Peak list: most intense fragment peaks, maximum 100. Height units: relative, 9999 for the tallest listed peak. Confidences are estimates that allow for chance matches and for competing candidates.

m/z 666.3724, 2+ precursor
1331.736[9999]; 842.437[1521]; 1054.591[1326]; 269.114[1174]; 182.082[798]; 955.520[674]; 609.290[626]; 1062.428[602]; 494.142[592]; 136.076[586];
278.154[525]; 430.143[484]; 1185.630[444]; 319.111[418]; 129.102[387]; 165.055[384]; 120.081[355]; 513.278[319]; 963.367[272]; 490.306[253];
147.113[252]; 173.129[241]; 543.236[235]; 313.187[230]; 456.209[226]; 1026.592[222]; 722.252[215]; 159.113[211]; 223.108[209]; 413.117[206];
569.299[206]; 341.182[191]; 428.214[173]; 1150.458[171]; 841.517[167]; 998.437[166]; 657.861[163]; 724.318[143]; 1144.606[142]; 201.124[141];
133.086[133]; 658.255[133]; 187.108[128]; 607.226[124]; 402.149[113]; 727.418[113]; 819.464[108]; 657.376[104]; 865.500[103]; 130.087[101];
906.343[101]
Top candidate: RIQDTLDLVMK - very strong, 99%
Modified residues: none; Chemical formula: C57H102N16O18S; Calculated mass: 1330.7279 Da; Error: +1.8 ppm; Cleavages seen: 5 of 10; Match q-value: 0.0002; Source protein: Protein phosphatase 1 regulatory subunit 36 (PPP1R36, Q96LQ0); Location: 402-412; Protein's organism: Homo sapiens; Observed mass: 1330.730 Da; Order taken from the database: R1-D4, T5-D7
Ion assignments: {"y1-H2O": 129.10, "y1-NH3": 130.09, "y1": 147.11, "y2": 278.15, "y4": 490.31, "b4": 513.28, "precursor-NH3²⁺": 657.86, "y7": 819.46, "b7": 842.44, "b8": 955.52, "a9": 1026.59, "b9": 1054.59, "b10": 1185.63, "precursor": 1331.74}

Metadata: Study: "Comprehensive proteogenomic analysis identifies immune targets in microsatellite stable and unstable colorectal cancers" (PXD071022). In terms of species, the sample is from Homo sapiens. Experimental condition: material: primary tumor tissue (colon); clinical group: colorectal adenocarcinoma; extract: HLA class I peptides (W6/32 immunoprecipitation). The peptides under study were measured in the absence of a protease digestion step. The instrument was Orbitrap Ascend.